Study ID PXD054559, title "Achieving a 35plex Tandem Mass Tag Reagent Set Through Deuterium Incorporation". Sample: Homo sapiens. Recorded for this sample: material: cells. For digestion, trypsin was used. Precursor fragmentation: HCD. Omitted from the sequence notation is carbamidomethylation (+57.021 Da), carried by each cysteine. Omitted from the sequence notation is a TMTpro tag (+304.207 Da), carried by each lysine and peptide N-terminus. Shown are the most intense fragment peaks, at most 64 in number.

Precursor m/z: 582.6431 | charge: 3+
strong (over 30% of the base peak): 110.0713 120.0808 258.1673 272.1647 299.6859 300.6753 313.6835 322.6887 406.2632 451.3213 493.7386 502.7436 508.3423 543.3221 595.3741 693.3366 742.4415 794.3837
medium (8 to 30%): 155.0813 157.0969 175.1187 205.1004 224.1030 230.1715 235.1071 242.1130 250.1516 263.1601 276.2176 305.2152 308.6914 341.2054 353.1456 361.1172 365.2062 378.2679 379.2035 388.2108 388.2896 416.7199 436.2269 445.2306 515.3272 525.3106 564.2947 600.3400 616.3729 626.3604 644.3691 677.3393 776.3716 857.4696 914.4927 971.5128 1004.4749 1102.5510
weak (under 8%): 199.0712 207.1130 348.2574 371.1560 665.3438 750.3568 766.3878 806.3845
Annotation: [(451.3213, "y1"), (508.3423, "y2"), (595.3741, "y3"), (742.4415, "y4"), (857.4696, "y5"), (914.4927, "y6"), (971.5128, "y7"), (1102.5510, "y8"), (406.2632, "b1"), (543.3221, "b2"), (272.1647, "b2++"), (644.3691, "b3"), (322.6887, "b3++"), (388.2108, "b4++"), (416.7199, "b5++"), (445.2306, "b6++"), (1004.4749, "b7"), (502.7436, "b7++"), (525.3106, "b2-H2O"), (263.1601, "b2-H2O++"), (626.3604, "b3-H2O"), (313.6835, "b3-H2O++"), (379.2035, "b4-H2O++"), (436.2269, "b6-H2O++"), (493.7386, "b7-H2O++"), (378.2679, "a1"), (515.3272, "a2"), (616.3729, "a3"), (207.1130, "internal FS-CO"), (235.1071, "internal FS"), (361.1172, "internal MGGD"), (110.0713, "immonium H"), (120.0808, "immonium F"), (305.2152, "whole tag")]
Proposed sequence: THTMGGDFSGK
How sure: 99%
Not ruled out: none close
Modifications: only the fixed ones; Chemical formula: C63[13C]14H122N16[15N]4O23S; Calculated mass: 1744.9063 Da; Mass error: +0.6 ppm; Backbone bonds with an ion: 10 of 10; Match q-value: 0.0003; Organism: Homo sapiens; Neutral mass: 1744.907 Da; Residues the ladder does not order: none